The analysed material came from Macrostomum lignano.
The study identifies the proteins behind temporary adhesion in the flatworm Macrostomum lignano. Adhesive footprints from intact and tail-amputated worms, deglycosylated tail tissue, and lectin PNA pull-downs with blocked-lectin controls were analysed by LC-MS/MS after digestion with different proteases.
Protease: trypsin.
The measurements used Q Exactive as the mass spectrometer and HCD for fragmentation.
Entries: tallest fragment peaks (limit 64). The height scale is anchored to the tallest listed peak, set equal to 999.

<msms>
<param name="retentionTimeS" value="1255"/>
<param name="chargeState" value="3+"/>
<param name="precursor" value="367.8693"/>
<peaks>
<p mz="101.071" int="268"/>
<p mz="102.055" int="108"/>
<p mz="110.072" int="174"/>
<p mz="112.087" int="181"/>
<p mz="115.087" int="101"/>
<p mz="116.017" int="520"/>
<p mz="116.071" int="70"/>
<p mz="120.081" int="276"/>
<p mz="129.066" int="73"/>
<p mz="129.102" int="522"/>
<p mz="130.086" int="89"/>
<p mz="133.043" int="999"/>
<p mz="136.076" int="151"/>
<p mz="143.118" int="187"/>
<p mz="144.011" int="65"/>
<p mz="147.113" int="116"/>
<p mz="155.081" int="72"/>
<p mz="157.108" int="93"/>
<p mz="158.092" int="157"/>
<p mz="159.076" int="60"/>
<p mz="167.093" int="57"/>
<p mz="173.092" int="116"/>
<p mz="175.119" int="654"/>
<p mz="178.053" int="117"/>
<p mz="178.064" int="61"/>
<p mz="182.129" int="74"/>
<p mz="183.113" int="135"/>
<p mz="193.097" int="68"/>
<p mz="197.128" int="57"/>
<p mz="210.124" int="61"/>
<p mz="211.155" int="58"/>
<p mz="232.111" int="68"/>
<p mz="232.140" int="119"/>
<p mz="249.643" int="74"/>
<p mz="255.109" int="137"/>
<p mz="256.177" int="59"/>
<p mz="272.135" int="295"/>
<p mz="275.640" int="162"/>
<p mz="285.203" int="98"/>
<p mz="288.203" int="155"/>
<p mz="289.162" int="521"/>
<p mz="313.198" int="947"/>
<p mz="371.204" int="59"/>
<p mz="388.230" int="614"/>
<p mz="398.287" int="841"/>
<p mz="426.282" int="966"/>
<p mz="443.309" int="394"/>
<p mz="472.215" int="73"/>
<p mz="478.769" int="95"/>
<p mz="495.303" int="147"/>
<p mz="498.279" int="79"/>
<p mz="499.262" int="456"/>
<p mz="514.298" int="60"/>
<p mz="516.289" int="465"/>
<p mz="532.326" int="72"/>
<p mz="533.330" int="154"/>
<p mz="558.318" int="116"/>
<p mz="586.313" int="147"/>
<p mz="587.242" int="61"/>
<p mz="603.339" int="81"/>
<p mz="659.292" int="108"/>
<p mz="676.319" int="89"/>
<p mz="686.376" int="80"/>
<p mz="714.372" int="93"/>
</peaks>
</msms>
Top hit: RVGLC[Carbamidomethyl]QVNR, near certain
Chemical formula: C44H80N18O13S
Precursor error: -1.1 ppm
Residues the ladder does not order: R1-V2
Ion assignments:
175.119,y1
289.162,y2
388.230,y3
516.289,y4
676.319,y5
256.177,b2
313.198,b3
426.282,b4
586.313,b5
714.372,b6
157.108,y1-H2O
158.092,y1-NH3
272.135,y2-NH3
371.204,y3-NH3
498.279,y4-H2O
499.262,y4-NH3
659.292,y5-NH3
120.081,b2-NH3++
285.203,a3
398.287,a4
558.318,a5
686.376,a6
101.071,Q immonium
112.087,R-NH3 immonium
133.043,C(cam) immonium